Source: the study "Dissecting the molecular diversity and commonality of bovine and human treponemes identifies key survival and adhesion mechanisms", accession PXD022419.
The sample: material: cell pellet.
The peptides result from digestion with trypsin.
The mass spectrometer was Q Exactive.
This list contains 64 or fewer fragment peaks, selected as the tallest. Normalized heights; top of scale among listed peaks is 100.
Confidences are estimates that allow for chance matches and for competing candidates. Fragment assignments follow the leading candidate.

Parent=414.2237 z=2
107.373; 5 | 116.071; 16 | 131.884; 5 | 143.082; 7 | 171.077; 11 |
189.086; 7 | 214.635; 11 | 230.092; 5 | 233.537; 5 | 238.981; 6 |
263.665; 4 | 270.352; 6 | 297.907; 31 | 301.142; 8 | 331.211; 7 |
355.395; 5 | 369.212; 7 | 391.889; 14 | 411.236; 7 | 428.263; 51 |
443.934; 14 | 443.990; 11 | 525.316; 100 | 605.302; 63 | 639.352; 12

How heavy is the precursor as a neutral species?
It is 826.433 Da, since (m/z − 1.00728) × 2 gives that value.

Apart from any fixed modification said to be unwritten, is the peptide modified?
The answer is no.

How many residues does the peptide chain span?
Peptide length = 8 residues.

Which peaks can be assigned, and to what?
171.08 b2-18; 189.09 b2; 214.64 y4^2; 331.21 y3; 411.24 y4-17; 428.26 y4; 525.32 y5; 639.35 y6

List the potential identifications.
1. STNPPVGR (98%)

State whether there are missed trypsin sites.
It has none.

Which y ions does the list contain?
y3, y4, y5 and y6.

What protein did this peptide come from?
Outer membrane protein beta-barrel domain-containing protein (HMPREF9195_00661, A0AA87TFW9, Treponema medium), residues 172 to 179.

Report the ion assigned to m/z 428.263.
The ion y4 accounts for m/z 428.263: the last 4 residues (PVGR), charge 1+.